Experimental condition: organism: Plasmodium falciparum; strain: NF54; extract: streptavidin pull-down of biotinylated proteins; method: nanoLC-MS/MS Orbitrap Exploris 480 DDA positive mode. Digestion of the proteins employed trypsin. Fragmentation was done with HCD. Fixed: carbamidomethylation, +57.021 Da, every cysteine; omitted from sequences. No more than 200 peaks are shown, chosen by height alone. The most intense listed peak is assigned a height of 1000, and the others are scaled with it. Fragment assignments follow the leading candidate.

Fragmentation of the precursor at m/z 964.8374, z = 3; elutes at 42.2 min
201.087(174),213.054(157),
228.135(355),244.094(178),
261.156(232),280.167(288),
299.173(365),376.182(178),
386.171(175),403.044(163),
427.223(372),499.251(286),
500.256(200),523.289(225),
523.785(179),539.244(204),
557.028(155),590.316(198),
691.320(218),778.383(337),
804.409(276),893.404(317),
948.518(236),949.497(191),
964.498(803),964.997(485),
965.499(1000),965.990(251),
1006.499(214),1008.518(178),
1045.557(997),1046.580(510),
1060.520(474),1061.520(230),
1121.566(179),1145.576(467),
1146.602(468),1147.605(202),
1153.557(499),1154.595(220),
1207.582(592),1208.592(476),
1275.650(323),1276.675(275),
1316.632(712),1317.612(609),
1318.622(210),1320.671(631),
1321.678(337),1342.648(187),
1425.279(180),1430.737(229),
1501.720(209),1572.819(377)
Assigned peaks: 299.173 int. IAN, 523.289 y9 2+, 691.320 b5, 804.409 b6, 948.518 y8, 1045.557 y9, 1060.520 b9, 1061.520 b9 M+1, 1146.602 y10, 1147.605 y10 M+1, 1207.582 b10, 1208.592 b10 M+1, 1275.650 y11, 1320.671 b11, 1321.678 b11 M+1, 1572.819 y14
Candidate: YYNIHIANAFLPSIETPGFIQENLK, 0.90
Modifications: none
Chemical formula: C136H202N32O38
Matched intensity: 35%
Bond coverage: 9 of 24
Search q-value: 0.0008
Precursor neutral mass: 2891.490 Da
Order taken from the database: Y1-H5, A7-A9, P12-I14, G18-K25
Another precursor seems to contribute: EAINAIYFIDGMTLDNK, 2+, precursor 964.48. Ions: 201.087 b2, 261.156 y2, 376.182 y3, 499.251 b5, 590.316 y5, 893.404 y8, 1153.557 y10